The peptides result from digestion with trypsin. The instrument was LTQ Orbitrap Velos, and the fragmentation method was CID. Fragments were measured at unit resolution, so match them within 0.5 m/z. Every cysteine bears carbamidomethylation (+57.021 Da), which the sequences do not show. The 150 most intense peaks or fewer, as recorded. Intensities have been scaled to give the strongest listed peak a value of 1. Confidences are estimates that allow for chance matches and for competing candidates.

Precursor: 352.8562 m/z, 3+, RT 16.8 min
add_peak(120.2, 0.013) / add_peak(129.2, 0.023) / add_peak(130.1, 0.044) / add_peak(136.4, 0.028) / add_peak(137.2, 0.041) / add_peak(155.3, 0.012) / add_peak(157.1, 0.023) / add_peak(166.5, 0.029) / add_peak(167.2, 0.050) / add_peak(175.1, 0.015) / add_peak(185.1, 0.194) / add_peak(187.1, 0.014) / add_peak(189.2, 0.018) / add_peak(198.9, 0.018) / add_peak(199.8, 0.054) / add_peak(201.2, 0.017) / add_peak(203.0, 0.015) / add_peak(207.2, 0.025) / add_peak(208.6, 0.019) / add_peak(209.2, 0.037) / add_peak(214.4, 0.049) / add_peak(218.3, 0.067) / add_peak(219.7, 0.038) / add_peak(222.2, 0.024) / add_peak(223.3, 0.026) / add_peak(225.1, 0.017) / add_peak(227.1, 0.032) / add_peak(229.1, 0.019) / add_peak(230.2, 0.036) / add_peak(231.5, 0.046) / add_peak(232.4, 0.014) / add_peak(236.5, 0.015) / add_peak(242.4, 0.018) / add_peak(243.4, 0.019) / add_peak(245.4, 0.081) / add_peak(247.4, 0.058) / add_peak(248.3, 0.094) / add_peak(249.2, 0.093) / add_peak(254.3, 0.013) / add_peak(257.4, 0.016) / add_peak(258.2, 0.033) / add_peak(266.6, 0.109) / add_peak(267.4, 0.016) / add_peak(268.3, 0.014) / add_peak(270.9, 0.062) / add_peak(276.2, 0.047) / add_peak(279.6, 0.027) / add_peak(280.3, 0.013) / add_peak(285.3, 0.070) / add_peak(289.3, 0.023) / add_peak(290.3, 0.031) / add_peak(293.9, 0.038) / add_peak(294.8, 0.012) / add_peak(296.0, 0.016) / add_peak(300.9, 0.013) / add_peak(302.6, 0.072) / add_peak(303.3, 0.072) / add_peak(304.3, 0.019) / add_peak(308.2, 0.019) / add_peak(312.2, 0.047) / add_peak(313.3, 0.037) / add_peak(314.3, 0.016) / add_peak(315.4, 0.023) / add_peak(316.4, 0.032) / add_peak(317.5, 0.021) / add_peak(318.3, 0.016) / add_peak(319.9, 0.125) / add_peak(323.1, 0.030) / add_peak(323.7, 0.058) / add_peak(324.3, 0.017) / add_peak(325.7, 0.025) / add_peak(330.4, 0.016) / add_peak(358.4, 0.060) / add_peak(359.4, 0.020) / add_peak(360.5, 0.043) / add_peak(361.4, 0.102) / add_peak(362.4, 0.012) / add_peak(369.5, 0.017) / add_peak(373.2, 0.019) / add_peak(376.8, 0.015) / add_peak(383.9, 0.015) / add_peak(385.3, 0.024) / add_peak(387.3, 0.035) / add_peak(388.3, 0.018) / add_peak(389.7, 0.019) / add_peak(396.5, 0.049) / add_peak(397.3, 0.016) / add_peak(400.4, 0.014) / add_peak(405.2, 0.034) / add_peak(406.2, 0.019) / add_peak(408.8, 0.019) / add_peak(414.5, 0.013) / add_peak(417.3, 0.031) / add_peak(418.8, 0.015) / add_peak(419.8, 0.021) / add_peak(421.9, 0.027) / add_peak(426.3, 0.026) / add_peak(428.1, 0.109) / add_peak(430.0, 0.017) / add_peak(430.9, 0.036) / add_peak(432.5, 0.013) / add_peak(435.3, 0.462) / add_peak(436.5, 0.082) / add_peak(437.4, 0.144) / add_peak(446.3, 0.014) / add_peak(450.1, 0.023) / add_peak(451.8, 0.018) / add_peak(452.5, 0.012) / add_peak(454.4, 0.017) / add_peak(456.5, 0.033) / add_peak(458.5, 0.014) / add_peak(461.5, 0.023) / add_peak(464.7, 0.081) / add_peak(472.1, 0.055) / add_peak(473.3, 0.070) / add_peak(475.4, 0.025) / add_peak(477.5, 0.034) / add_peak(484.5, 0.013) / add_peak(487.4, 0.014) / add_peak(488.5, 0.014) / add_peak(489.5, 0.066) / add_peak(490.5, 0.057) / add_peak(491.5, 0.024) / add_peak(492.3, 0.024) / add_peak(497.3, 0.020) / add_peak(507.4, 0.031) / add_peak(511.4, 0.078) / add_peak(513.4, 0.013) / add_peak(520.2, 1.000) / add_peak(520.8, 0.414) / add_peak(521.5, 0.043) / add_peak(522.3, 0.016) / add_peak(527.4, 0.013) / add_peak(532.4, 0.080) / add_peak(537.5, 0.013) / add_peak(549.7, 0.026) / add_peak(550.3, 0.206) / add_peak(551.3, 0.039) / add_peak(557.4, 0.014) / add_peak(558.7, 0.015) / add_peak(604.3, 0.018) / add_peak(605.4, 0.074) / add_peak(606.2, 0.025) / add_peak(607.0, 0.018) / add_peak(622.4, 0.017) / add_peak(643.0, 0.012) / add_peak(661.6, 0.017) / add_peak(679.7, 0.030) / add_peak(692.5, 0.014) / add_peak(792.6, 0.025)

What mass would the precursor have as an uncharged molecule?
Mass (neutral) 1055.547 Da, computed as (m/z − 1.00728) × 3.

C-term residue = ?
Residue: arginine (R).

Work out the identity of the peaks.
- y1, 185.1
- y3, 435.3
- y4, 550.3
- y7++, 464.7
- b4, 507.4
- y4-H2O, 532.4
- y4-H2O++, 266.6
- b2-NH3, 248.3
- b4-H2O++, 245.4
- y3 iso1, 436.5
- y4 iso1, 551.3

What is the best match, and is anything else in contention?
QK(+8)LEDSYR(+10)
Assignment confidence: 99%

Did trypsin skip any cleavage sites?
None.

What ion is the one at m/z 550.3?
For m/z 550.3, the assignment is y4: the last 4 residues (DSYR), charge 1+.

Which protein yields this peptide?
Spectrin alpha chain, non-erythrocytic 1 (Sptan1, P16546), residues 38 to 45.